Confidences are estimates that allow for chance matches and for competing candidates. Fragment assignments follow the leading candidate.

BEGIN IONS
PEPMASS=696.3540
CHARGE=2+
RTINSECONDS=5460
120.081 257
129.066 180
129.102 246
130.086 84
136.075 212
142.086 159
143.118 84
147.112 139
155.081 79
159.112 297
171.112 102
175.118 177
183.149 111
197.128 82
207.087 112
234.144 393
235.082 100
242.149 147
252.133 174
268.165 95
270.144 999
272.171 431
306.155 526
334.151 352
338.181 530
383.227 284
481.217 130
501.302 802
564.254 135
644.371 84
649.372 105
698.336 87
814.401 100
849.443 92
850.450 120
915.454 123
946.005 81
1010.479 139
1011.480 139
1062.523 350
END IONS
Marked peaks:
y1 +K	147.112
y2 +S	234.144
y5 +PGI	501.302
y8 +NSF	849.443
b1 +[+27.9949]-L	142.086
b2 +Q	270.144
b3 +L	383.227
y1-H2O	129.102
y1-NH3	130.086
b2-H2O	252.133
a2	242.149
internal-PGI	268.165
imm F	120.081
ID: [+27.9949]-LQLC[+57.0215]NSFPGISK, 90%
Mods: formylation on the N-terminus and carbamidomethylation on C4
Elemental formula: C61H98N16O19S
Precursor mass error: +1.4 ppm
Matched intensity: 44%
Cleavages seen: 7 of 11
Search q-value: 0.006
Protein's organism: Saccharomyces cerevisiae
Order taken from the database: N5-F7, P8-I10

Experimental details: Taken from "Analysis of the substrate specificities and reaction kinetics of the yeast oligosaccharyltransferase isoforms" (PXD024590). In terms of species, the sample is from Saccharomyces cerevisiae. The sample: strain: BY4742 derivative; material: purified oligosaccharyltransferase complex; genotype: OST3 complex only (ost6 deletion, OST3 overexpression, OST4-1D4 tag); extract: tryptic peptides, EndoH deglycosylated. Protease used: trypsin. Spectra were acquired by HCD fragmentation; the instrument was Q Exactive.